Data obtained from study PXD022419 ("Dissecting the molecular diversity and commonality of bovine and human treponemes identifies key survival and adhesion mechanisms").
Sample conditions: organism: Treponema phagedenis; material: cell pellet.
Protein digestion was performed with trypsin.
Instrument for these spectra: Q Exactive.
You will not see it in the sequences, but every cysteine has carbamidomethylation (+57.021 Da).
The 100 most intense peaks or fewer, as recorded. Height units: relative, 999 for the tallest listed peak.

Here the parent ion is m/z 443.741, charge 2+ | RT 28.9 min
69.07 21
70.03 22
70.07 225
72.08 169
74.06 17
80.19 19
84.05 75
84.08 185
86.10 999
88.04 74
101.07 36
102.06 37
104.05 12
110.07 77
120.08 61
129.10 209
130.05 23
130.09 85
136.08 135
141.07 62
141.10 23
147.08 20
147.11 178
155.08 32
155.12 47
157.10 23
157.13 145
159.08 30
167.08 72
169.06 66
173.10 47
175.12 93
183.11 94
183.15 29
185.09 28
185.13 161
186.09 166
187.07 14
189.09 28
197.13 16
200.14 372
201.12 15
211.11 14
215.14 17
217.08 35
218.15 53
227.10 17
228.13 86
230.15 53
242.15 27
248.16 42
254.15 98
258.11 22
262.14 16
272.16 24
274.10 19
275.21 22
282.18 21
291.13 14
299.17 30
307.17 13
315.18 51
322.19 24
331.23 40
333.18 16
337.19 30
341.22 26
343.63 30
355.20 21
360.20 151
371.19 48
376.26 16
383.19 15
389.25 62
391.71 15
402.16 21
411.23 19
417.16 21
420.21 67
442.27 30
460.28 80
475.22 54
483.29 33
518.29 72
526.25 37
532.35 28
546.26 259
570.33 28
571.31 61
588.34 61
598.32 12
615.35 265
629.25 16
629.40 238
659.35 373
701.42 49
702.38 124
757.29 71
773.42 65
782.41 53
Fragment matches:
  175.12 y1
  360.20 y3
  475.22 y4
  546.26 y5
  659.35 y6
  228.13 b2
  341.22 b3
  211.11 b2-NH3
  200.14 a2
  86.10 imm(L/I)
  88.04 imm(D)
Sequence: NLLADNAR
Conf.: 95%
Elemental formula: C36H63N13O13 | Calculated mass: 885.4668 Da | Intensity explained: 33% | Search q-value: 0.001 | Order not fixed by the main ion series: N1-L2, N6-A7
Probably co-isolated: LASPETIR, charge 2, m/z 443.75; its peaks: b2 185.13, b3 272.16, y3 389.25, y4 518.29, y5 615.35, y6 702.38, y7 773.42